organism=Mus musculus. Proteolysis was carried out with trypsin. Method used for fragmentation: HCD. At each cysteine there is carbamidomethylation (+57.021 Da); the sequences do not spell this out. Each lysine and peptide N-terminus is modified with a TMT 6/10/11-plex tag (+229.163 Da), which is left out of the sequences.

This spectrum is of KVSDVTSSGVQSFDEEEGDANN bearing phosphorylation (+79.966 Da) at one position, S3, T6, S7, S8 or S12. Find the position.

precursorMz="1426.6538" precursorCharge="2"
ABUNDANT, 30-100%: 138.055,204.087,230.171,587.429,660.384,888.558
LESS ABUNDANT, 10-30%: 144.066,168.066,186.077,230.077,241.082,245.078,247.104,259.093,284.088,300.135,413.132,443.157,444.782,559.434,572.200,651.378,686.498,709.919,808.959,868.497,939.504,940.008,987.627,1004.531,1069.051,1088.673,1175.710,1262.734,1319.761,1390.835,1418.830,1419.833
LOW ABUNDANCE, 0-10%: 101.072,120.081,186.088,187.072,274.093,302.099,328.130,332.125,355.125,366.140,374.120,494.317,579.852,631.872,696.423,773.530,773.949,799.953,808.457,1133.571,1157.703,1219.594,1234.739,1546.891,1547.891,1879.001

The site that agrees with b8 at 1262.734, b9 at 1319.761 and b10 at 1418.830 is S12 and not S8. b8 at 1262.734, b9 at 1319.761 and b10 at 1418.830 can be matched with the modification on S12, but not with it on S7. ion(s): b6 at 1088.673, b9 at 1319.761 and b10 at 1418.830 | fits: S12 | does not fit: T6. The modification is placed on S12, which gives KVSDVTSSGVQS[Phospho]FDEEEGDANN.

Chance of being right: 99%
Peak labels:
b4 888.558
b1 587.429
cleaved tag 230.171
b10 13C 1419.833
b14-H3PO4^2 13C 940.008
b9 1319.761
b5 987.627
b10 1418.830
b2 686.498
b6 1088.673
a10 1390.835
b12-H3PO4^2 13C 808.959
b14-H3PO4^2 939.504
y2 247.104
int(EGD-H2O) 284.088
b8 1262.734
a1 559.434
y2-NH3 230.077
b7 1175.710
int(DEE) 374.120
b11 13C 1547.891
imm Q 101.072
int(EGD) 302.099
b11^2 773.949
b11 1546.891
b7-H2O 1157.703
a8 1234.739
b12-H3PO4^2 808.457
imm F 120.081
b3 773.530